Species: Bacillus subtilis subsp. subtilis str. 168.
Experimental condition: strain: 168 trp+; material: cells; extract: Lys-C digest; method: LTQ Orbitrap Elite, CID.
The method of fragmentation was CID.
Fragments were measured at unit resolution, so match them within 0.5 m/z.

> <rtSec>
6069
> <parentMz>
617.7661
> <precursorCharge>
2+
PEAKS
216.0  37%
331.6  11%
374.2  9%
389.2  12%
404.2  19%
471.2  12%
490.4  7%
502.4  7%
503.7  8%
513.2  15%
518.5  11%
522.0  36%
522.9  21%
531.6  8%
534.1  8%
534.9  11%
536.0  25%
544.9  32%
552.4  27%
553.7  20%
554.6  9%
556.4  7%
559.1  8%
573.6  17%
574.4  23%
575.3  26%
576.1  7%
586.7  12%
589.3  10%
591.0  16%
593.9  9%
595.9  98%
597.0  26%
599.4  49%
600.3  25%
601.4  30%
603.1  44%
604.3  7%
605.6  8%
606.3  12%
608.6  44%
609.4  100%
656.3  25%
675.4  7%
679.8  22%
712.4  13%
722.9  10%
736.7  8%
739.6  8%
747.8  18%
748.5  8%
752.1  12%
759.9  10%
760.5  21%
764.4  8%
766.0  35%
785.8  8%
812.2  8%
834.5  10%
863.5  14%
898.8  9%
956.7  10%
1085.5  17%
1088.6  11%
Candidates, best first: {"(+43.01)-AQEVQIDEEM": "80%"}
Measured neutral mass: 1233.518 Da
Ions assigned: 471.2 -> b4, 599.4 -> b5, 600.3 -> b5 isotope, 608.6 -> precursor-H2O²⁺, 712.4 -> b6, 764.4 -> y6, 863.5 -> y7, 956.7 -> b8, 1085.5 -> b9